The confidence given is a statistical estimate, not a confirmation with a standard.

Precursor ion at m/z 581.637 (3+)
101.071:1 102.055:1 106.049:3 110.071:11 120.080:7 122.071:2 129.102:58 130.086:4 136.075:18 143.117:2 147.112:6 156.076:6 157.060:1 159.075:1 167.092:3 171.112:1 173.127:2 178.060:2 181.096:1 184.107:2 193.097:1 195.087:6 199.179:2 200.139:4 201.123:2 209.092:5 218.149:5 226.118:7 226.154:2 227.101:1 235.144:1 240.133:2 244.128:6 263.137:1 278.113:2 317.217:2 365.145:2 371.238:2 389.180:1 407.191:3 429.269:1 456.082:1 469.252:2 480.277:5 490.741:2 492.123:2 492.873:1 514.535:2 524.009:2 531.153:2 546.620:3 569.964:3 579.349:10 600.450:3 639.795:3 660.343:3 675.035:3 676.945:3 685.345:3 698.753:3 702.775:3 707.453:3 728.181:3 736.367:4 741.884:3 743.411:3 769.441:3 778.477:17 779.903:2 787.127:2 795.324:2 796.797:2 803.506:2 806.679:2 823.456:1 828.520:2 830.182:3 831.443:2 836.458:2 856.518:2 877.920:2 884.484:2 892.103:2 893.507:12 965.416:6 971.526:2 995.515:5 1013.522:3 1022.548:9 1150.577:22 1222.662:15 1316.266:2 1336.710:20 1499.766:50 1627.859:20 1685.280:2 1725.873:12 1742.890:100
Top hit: DKYNSLEDAKVYVAK - confident
Modified residues: none
Protein match: Thioredoxin domain-containing protein 5 (TXNDC5, A0A3Q1LUG9)
Residues: 109-123
Protein's organism: Bos taurus
Matched peaks: Imm-E 102.06, y1-H2O 129.10, y1-NH3 130.09, Imm-Y 136.08, y1 147.11, y2-H2O 200.14, y2-NH3 201.12, y2 218.15, b2-H2O 226.12, b2-NH3 227.10, b2 244.13, y3 317.22, int YNS 365.15, b3-H2O 389.18, b3 407.19, y4 480.28, y5 579.35, y12-NH3(2+) 660.34, y7 778.48, y8 893.51, b8 965.42, y9 1022.55, y11 1222.66, y12 1336.71, y13 1499.77, y14 1627.86, p 1742.89

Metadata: Species: Bos taurus. Immunopeptidomics of Theileria parva-infected bovine lymphocyte cell lines with defined BoLA genotypes, to identify parasite peptides presented by BoLA-I and BoLA-DR as candidate T-cell antigens. These runs hold BoLA-DR (ILA-21) eluted peptides from individual cell lines, split into pooled odd and even HPLC fractions. No protease step here; the peptides were measured undigested.